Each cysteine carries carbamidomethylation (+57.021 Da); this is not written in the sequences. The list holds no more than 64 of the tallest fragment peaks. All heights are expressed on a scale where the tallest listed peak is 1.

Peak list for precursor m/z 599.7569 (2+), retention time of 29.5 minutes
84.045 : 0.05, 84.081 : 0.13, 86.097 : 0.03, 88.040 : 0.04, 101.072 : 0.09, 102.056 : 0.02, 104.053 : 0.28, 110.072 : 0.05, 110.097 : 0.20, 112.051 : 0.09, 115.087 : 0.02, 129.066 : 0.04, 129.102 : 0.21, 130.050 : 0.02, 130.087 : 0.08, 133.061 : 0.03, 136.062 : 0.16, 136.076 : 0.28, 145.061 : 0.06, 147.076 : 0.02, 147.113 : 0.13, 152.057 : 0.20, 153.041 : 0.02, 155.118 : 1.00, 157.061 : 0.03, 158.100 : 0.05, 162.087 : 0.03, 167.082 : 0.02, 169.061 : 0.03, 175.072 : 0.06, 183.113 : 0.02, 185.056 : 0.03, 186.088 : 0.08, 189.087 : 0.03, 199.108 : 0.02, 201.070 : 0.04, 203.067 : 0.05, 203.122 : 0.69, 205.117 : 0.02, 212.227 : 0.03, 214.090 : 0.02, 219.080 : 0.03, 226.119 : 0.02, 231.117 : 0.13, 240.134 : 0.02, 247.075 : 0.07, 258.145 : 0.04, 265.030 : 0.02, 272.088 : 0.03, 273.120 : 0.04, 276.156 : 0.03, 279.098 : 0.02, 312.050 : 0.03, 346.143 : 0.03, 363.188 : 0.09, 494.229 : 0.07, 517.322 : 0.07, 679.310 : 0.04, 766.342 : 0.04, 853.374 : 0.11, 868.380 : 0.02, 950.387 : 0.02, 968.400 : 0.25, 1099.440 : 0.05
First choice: VMDSSGQMSEK
Estimated confidence: 0.99
Mods: none
Elemental formula: C46H79N13O20S2
Matched intensity: 46%
Neutral mass: 1197.499 Da
Order not shown by the fragments: G6-Q7
Peak assignments:
203.122 → a2
104.053 → imm. M
968.400 → y9
129.102 → y1-H2O
84.081 → imm. K-NH3
231.117 → b2
147.113 → y1
853.374 → y8
363.188 → y3
101.072 → imm. Q
130.087 → y1-NH3
494.229 → y4
84.045 → imm. E-H2O
1099.440 → y10
766.342 → y7
273.120 → internal-SGQ
679.310 → y6
258.145 → y2-H2O
88.040 → imm. D
346.143 → b3
276.156 → y2
102.056 → imm. E
950.387 → y9-H2O

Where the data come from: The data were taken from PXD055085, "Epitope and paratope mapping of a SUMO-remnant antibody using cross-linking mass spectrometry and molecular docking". Sample conditions: material: purified SUMO-remnant antibody; dose: 1 µg antibody; extract: LysC digest. Fragmentation by HCD.